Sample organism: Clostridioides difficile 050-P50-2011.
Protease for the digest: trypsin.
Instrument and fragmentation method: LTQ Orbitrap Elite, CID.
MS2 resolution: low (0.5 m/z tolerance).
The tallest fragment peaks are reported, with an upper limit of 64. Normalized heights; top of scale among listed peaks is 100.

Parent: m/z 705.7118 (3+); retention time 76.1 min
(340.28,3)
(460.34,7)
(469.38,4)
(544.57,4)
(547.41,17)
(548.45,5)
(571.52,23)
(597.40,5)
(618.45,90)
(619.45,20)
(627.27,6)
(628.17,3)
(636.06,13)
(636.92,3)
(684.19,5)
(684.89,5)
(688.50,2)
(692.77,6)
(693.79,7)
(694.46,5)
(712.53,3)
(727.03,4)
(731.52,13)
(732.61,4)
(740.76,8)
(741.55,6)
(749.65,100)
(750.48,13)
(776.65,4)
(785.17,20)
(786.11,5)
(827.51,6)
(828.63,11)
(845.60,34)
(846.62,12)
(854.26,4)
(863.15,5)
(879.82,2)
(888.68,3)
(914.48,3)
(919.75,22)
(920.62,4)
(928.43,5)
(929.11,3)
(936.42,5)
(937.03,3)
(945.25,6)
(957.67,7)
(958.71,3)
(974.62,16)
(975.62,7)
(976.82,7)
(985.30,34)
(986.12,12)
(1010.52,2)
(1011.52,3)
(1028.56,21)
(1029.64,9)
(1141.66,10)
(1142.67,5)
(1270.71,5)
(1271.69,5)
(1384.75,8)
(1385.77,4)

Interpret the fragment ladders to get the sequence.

The precursor at m/z 705.7118 with charge 3+ has a neutral mass of 2114.114 Da.

y series, C-terminal residue first, counted from water plus a proton (19.018):
y 460.34: +441.32 = an unread stretch
y 547.41: +87.07 = S
y 618.45: +71.04 = A
y 731.52: +113.07 = L/I
y 845.60: +114.08 = N
y 974.62: +129.02 = E
Taking the last y ion from MH+ leaves 1140.50 = an unread stretch

b ladder, read from the N-terminal end, beginning with a proton (1.007):
b 340.28: +339.27 = an unread stretch
b 469.38: +129.10 = E
b 597.40: +128.02 = K/Q
b 712.53: +115.13 = D
b 914.48: +201.95 = perhaps A + M, or C + V, or D + S, or T + T (order unknown)
b 1028.56: +114.08 = N
b 1141.66: +113.10 = L/I
b 1270.71: +129.05 = E
b 1384.75: +114.04 = N

From these steps alone: [339.27]E(K/Q)D[201.95]NLENLAS[441.32]. Any L could be I.

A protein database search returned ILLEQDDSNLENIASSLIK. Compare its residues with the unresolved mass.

The gap of 339.27 is ILL, calculated 339.252.
The gap of 201.95 is DS, calculated 202.059.
The gap of 441.32 is SLIK, calculated 441.295.
Its calculated mass is 2114.111 Da, and the precursor gives 2114.114.

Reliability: high
Annotation: 340.28 (b3), 460.34 (y4), 469.38 (b4), 544.57 (y10(2+)), 547.41 (y5), 548.45 (y5 M+1), 571.52 (b10(2+)), 597.40 (b5), 618.45 (y6), 619.45 (y6 M+1), 636.06 (b11(2+) or y12-18(2+)), 694.46 (b6-18), 712.53 (b6), 731.52 (y7), 732.61 (y7 M+1), 749.65 (b13(2+)), 785.17 (b14(2+)), 828.63 (b15(2+)), 845.60 (y8), 846.62 (y8 M+1), 888.68 (y16(2+)), 914.48 (b8), 919.75 (b17-18(2+)), 945.25 (y17(2+)), 974.62 (y9), 975.62 (y9 M+1), 985.30 (b18(2+)), 1010.52 (b9-18), 1011.52 (b9-17), 1028.56 (b9), 1029.64 (b9 M+1), 1141.66 (b10), 1142.67 (b10 M+1), 1270.71 (b11), 1384.75 (b12)